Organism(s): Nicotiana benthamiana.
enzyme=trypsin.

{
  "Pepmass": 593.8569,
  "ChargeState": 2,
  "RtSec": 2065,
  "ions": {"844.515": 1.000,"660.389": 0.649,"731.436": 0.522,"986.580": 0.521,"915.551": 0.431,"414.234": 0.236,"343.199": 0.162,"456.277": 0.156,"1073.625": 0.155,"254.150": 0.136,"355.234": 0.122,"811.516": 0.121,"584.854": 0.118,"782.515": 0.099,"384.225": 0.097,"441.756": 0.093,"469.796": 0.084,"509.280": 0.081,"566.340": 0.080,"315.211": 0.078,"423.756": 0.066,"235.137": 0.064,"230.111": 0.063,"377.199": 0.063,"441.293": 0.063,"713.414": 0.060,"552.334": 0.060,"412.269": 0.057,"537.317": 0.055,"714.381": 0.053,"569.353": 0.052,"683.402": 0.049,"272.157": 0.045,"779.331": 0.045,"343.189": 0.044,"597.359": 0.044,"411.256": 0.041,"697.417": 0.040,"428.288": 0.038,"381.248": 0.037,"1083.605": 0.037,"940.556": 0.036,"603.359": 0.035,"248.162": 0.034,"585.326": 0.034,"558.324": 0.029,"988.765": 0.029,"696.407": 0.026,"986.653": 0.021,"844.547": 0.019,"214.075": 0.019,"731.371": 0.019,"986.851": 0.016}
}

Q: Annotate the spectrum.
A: 248.162 -> y2+ | 377.199 -> y3+ | 660.389 -> y6+ | 731.436 -> y7+ | 844.515 -> y8+ | 915.551 -> y9+ | 986.580 -> y10+ | 1073.625 -> y11+ | 537.317 -> y11++ | 272.157 -> b3+ | 343.199 -> b4+ | 456.277 -> b5+ | 697.417 -> b8+ | 713.414 -> y7-H2O+ | 254.150 -> b3-H2O+ | 566.340 -> b7-H2O+ | 428.288 -> a5+ | 584.854 -> p-H2O++ | 355.234 -> int. IAGI

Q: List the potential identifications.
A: LSAAIAGILETK
How sure: 99%

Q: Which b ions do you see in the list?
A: b3, b4, b5 and b8.

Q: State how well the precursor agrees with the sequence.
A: The m/z should be 593.8557 in theory, so the error is +2.0 ppm.

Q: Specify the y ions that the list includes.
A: y2, y3, y6, y7, y8, y9, y10 and y11.